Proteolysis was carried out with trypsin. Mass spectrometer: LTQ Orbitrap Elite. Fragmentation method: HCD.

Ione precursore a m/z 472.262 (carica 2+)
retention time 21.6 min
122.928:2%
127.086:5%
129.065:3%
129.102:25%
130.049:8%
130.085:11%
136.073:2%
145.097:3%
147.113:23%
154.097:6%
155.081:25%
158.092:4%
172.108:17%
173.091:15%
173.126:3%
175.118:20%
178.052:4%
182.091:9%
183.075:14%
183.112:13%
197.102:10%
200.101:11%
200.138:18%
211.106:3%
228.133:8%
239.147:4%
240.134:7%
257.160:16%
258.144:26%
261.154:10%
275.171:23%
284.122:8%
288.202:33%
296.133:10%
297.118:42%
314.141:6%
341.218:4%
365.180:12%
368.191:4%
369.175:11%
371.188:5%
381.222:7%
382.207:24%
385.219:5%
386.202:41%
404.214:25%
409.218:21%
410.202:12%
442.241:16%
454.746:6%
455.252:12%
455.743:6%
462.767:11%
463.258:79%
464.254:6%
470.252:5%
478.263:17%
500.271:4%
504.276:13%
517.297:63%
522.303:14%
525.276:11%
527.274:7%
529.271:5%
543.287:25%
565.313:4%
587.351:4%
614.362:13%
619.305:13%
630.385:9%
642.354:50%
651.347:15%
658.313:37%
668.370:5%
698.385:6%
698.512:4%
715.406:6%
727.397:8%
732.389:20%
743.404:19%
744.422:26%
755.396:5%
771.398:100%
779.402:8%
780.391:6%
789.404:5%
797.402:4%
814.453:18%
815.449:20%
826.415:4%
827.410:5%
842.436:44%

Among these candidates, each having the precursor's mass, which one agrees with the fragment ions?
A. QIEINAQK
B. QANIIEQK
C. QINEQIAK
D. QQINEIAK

Option B.

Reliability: high
What each peak is:
147.113  y1
275.171  y2
404.214  y3
517.297  y4
630.385  y5
744.422  y6
815.449  y7
200.101  b2
314.141  b3
797.402  b7
129.102  y1-H2O
130.085  y1-NH3
257.160  y2-H2O
258.144  y2-NH3
386.202  y3-H2O
500.271  y4-NH3
727.397  y6-NH3
182.091  b2-H2O
183.075  b2-NH3
296.133  b3-H2O
297.118  b3-NH3
409.218  b4-H2O
410.202  b4-NH3
522.303  b5-H2O
651.347  b6-H2O
779.402  b7-H2O
780.391  b7-NH3
172.108  a2
463.258  prec-H2O(2+)
341.218  internal NII
Further peaks fit a co-eluting peptide: GRLDSELR, charge 2, m/z 473.26; its peaks: y1 175.118, y2 288.202, b4 442.241, y4 504.276, b5 529.271, y5 619.305, b6 658.313, y6 732.389, b7 771.398